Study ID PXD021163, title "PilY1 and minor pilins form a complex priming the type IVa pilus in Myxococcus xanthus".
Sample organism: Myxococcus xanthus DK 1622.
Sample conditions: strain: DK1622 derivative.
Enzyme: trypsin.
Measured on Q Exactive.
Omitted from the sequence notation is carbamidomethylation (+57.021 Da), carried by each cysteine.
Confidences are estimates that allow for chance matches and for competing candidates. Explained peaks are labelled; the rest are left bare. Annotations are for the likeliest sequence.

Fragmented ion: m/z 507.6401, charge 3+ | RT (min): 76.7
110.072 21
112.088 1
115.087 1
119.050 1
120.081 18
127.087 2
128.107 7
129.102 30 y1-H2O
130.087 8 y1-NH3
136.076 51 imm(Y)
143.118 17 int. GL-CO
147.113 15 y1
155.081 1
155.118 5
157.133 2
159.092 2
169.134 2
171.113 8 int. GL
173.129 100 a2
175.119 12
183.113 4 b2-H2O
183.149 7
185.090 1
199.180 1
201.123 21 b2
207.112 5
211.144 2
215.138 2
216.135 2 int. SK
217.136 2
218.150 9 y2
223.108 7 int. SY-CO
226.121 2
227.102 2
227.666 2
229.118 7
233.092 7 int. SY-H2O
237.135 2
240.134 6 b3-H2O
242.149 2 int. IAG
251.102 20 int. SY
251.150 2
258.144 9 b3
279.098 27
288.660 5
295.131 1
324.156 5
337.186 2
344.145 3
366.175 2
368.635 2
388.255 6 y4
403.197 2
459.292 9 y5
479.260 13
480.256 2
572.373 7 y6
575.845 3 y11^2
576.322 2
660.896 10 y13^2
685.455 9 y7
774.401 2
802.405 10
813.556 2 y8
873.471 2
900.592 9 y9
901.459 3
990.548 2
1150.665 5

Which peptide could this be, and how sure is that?
TVGLSYSKLIAGLAK - very high